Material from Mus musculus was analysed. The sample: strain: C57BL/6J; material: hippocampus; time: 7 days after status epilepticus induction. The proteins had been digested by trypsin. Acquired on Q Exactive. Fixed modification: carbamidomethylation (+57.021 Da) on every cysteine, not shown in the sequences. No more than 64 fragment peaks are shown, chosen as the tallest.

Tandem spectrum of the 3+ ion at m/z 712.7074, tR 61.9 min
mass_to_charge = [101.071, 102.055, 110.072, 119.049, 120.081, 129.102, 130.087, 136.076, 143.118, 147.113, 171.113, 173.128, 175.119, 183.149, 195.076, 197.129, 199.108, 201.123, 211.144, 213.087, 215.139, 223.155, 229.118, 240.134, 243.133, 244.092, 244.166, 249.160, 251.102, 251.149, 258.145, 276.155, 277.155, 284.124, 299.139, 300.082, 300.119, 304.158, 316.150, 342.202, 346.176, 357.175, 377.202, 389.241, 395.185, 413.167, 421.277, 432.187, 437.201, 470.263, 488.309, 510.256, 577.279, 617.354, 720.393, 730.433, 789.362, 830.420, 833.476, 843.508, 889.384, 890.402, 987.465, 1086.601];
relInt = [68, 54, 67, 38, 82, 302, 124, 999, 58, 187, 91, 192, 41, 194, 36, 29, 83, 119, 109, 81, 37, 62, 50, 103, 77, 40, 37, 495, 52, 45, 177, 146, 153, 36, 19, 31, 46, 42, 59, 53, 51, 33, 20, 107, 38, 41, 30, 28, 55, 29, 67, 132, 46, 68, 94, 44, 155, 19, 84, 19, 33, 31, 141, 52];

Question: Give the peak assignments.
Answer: 101.071 is immonium Q; 102.055 is immonium E; 129.102 is y(1)-H2O; 130.087 is y(1)-NH3; 136.076 is immonium Y; 147.113 is y(1); 173.128 is int SL-CO; 201.123 is int SL; 215.139 is int IE-CO; 229.118 is int LD; 243.133 is int IE; 244.092 is int DQ; 249.160 is a(2); 251.102 is int YS; 258.145 is y(2)-H2O; 276.155 is y(2); 277.155 is b(2); 316.150 is int SLD; 342.202 is int IEV; 346.176 is b(3)-H2O; 357.175 is int DQL; 389.241 is y(3); 470.263 is int DQLI; 488.309 is y(4); 617.354 is y(5); 720.393 is y(12)-H2O++; 730.433 is y(6); 830.420 is y(14)++; 843.508 is y(7); 1086.601 is y(9)

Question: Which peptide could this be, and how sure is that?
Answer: LYSLDSDQKDQLIEVIEK
Chance of being right: 0.99

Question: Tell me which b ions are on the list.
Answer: b2.

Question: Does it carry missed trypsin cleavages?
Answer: Missed sites: 1, after K9.